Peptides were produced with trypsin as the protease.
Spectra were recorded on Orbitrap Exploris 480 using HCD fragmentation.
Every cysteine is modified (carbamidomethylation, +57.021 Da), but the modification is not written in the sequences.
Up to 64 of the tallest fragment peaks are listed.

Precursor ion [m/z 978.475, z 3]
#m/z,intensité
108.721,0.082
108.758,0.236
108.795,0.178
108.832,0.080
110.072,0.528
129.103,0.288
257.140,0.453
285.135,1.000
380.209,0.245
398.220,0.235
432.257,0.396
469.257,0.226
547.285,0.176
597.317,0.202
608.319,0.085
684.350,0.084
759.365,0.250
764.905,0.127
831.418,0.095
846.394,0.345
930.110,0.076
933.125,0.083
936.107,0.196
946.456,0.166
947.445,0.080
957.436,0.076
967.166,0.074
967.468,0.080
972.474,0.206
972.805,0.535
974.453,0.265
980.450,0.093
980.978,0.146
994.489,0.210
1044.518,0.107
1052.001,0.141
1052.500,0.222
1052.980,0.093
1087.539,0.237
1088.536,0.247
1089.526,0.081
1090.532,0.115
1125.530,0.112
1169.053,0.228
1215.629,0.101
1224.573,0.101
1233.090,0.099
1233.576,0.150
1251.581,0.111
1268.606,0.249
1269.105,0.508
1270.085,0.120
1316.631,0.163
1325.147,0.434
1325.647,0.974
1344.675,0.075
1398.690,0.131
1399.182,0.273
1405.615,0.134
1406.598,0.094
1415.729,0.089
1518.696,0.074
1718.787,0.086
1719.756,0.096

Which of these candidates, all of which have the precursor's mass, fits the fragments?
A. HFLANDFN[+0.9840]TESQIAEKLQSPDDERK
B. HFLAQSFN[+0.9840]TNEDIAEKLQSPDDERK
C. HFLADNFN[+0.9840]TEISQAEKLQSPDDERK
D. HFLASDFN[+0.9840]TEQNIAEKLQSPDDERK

Option B. Matching the b and y ions to the spectrum gives 23 for A, 31 for B, 21 for C and 23 for D.

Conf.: high, 98%
Ions assigned: {"285.14": "b2", "1325.65": "y23^2 13C", "972.81": "precursor-NH3^3", "110.07": "imm H", "1269.11": "y22^2 13C", "257.14": "a2", "1325.15": "y23^2", "432.26": "y3", "846.39": "y7", "129.10": "y1-H2O", "1399.18": "y24^2 13C", "974.45": "y8", "759.37": "y6", "1268.61": "y22^2", "1088.54": "y9 13C", "380.21": "b3-H2O", "1087.54": "y9", "398.22": "b3", "1169.05": "y20^2", "469.26": "b4", "1052.50": "y18^2 13C", "994.49": "y17^2", "972.47": "precursor-H2O^3", "597.32": "b5", "547.29": "y4", "946.46": "b8", "1316.63": "y23-NH3^2", "1052.00": "y18^2", "1405.62": "b12", "1398.69": "y24^2", "764.91": "y13^2", "1125.53": "y19^2", "1251.58": "b22^2", "1044.52": "b18^2", "1215.63": "y10", "1224.57": "y21-NH3^2", "1233.09": "y21^2", "831.42": "b7", "1415.73": "y12", "1718.79": "b15", "608.32": "y10^2", "684.35": "b6", "957.44": "y8-NH3", "1344.68": "y11", "1518.70": "b13"}